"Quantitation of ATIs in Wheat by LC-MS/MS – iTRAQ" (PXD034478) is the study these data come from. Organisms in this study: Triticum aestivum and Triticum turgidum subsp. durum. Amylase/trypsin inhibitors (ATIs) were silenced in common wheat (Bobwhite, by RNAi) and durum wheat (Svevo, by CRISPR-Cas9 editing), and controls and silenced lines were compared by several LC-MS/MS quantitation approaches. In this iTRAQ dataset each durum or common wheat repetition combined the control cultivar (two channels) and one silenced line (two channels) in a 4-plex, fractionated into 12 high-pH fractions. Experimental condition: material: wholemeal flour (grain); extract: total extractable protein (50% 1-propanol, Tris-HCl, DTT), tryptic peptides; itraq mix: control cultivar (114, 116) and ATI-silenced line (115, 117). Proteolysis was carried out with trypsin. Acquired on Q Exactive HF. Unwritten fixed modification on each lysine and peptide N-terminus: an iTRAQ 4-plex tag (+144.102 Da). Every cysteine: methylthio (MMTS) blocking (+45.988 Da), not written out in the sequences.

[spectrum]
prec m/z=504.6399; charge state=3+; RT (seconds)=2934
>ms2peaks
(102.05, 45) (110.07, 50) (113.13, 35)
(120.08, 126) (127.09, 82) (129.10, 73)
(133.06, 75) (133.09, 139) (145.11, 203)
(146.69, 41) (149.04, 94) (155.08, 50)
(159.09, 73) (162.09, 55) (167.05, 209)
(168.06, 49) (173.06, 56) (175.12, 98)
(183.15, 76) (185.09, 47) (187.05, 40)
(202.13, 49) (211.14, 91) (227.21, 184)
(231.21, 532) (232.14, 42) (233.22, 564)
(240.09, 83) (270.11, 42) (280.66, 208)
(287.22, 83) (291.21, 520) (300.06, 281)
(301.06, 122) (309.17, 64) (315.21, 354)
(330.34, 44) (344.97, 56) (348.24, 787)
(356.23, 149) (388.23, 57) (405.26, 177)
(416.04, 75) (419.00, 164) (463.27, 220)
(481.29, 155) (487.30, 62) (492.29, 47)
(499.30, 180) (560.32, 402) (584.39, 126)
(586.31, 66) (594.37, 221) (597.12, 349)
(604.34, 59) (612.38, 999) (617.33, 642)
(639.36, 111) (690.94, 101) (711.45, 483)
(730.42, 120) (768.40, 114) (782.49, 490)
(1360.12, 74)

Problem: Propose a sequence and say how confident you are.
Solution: GIPSLVAIGPDGK 99%

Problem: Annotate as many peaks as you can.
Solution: 291.21 y1 | 348.24 y2 | 463.27 y3 | 560.32 y4 | 280.66 y4^2+ | 617.33 y5 | 309.17 y5^2+ | 730.42 y6 | 202.13 b1 | 315.21 b2 | 499.30 b4 | 612.38 b5 | 711.45 b6 | 782.49 b7 | 481.29 b4-18 | 594.37 b5-18 | 287.22 a2 | 584.39 a5 | 127.09 internal GP-28 | 155.08 internal GP | 173.06 internal DG | 183.15 internal IP-28 | 185.09 internal PS | 211.14 internal IP | 270.11 internal GPD | 145.11 intact tag

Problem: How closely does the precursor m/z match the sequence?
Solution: The deviation from the calculated m/z of 504.6394 is +1.1 ppm.

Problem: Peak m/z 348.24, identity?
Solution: The ion at m/z 348.24 is y2, corresponding to the last 2 residues (GK), charge 1+.

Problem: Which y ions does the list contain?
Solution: y1, y2, y3, y4, y5 and y6.

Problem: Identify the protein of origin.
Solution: protein-disulfide reductase (TRITD_2Bv1G223660, A0A9R1RSG3, Triticum turgidum), residues 450 to 462 (not unique: other genes encoding it, 10).